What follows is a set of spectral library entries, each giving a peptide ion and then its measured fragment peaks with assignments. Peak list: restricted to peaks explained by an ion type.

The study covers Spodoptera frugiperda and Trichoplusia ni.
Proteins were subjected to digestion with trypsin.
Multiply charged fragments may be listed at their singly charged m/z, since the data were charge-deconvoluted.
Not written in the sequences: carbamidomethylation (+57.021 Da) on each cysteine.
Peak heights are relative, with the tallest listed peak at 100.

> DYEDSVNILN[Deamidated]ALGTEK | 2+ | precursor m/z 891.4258
BEGIN PEAKS
(136.076,13) [imm. Y]
(228.137,11) [internal-NI]
(251.102,100) [a2]
(279.098,38) [b2]
(408.141,19) [b3]
(434.227,20) [y4]
(547.305,12) [y5]
(618.346,13) [y6]
(733.376,17) [y7]
(846.464,70) [y8]
(959.544,13) [y9]
(1073.590,76) [y10]
END PEAKS
P(correct): 99%